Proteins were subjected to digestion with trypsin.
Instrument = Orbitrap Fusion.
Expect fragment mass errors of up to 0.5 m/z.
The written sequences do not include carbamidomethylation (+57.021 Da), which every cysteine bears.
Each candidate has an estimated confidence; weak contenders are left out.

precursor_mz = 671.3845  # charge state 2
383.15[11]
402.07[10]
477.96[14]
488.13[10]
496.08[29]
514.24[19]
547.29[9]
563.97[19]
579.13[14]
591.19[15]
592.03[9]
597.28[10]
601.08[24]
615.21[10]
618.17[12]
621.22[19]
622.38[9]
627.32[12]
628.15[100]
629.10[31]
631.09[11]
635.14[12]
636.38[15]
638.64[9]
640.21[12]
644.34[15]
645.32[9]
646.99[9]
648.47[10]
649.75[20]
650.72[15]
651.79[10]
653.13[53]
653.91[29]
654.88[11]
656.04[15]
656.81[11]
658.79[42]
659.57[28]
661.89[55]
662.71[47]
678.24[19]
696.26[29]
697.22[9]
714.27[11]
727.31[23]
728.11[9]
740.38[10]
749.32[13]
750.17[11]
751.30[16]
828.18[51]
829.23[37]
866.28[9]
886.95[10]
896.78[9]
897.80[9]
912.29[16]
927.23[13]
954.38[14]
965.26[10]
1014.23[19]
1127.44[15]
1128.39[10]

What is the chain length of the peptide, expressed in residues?
Residue count: 13.

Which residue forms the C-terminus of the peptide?
K (lysine).

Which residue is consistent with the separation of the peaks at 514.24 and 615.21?
A residue mass of 101.05, that of threonine (T), matches the observed gap of 100.97.

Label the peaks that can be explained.
ion	m/z
y4	402.07
y6	628.15
y7	727.31
y8	828.18
y9	927.23
y10	1014.23
y11	1127.44
b5	514.24
b6	615.21
b7	714.27
b5-H2O	496.08
b6-H2O	597.28
b7-H2O	696.26
parent-H2O^2	661.89
y6+i	629.10
b7-H2O+i	697.22
y11+i	1128.39

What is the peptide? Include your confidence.
* TILSVTVPEPTGK, probability 99%

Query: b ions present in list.
b5, b6 and b7.

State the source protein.
Uncharacterized protein (KP509_36G010700, A0A8T2QB26), residues 92 to 104.